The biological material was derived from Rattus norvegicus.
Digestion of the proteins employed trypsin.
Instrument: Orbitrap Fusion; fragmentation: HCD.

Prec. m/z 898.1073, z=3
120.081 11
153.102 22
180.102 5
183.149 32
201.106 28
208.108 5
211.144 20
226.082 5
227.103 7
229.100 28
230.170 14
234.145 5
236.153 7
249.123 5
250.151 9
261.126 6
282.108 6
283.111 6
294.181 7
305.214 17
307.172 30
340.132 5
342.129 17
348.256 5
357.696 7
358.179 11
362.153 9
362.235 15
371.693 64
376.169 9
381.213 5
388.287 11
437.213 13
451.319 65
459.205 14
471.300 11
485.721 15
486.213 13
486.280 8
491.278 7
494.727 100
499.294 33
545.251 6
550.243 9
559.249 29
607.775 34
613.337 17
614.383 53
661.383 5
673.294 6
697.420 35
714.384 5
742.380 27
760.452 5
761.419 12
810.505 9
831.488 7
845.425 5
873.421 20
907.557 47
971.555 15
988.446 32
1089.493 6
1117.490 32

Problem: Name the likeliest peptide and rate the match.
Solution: (tmtpro)-GHNEMDEPMFTQPLM(ox)YK(tmtpro) [99%]

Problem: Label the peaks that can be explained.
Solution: F immonium 120.081, internal PL-CO 183.149, internal PM-CO 201.106, internal PL 211.144, internal EP 227.103, internal PM 229.100, internal FT 249.123, b2++ 250.151, internal LM(ox) 261.126, intact tag 305.214, b3++ 307.172, internal DEP 342.129, internal PLM(ox) 358.179, b1 362.235, b4++ 371.693, internal PMF 376.169, y3++ 381.213, b5++ 437.213, y1 451.319, a2 471.300, b6-H2O++ 485.721, b6-NH3++ 486.213, y5++ 486.280, b6++ 494.727, b2 499.294, b7-H2O++ 550.243, b7++ 559.249, b8++ 607.775, b3 613.337, y2 614.383, b9++ 673.294, y3-CH4SO 697.420, a4 714.384, b4 742.380, y3 761.419, y4-CH4SO 810.505, a5 845.425, b5 873.421, y5-CH4SO 907.557, y5 971.555, b6 988.446, a7 1089.493, b7 1117.490

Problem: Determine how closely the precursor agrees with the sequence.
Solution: The expected m/z is 898.1070, making the error +0.3 ppm.

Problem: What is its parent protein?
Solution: 2-oxoglutarate dehydrogenase-like, mitochondrial (Ogdhl, D3ZQD3), residues 499 to 515; the same sequence is also encoded elsewhere (other genes: 2).

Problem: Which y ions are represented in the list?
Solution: y1, y2, y3 and y5.

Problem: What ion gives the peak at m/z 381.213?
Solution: The peak at m/z 381.213 is the ion y3++, which here means the last 3 residues (MYK), charge 2+.